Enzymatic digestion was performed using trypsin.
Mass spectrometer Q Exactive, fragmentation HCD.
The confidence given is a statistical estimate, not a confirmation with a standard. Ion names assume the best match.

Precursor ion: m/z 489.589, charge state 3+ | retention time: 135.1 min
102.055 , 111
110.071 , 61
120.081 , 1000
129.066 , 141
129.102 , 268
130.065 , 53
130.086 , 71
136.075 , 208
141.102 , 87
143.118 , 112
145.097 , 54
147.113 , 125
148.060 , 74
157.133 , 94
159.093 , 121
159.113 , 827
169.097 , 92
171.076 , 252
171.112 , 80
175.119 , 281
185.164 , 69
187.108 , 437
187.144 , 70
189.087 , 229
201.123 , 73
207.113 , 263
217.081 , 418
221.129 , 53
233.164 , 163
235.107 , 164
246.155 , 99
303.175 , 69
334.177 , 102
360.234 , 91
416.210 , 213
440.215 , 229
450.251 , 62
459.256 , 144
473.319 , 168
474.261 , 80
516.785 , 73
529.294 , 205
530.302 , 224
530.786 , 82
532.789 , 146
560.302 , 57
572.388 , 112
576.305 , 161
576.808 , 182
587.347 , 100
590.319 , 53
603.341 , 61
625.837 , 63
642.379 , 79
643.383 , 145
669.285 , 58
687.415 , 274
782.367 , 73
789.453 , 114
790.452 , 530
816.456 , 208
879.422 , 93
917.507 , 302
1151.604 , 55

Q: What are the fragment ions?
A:
y1+	175.119
y2+	360.234
y3+	473.319
y4+	572.388
y5+	687.415
y6+	816.456
y7+	917.507
y7++	459.256
y8++	532.789
y9+	1151.604
y9++	576.305
y10++	625.837
b2+	217.081
y7-H2O++	450.251
a2+	189.087
int. VSF	334.177
immonium E	102.055
immonium F	120.081
y9++ isotope	576.808

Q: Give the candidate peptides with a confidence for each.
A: TDVSFTEDVLK[Carbamidomethyl]R
Probability: 0.90

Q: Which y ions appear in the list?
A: y1, y2, y3, y4, y5, y6, y7, y8, y9 and y10.

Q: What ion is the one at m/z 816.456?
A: m/z 816.456 is identified as y6+, representing the last 6 residues (EDVLKR), charge 1+.

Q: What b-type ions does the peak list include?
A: b2.

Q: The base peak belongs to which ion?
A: The peak at m/z 120.081 comes from immonium F, that is, the immonium ion of phenylalanine.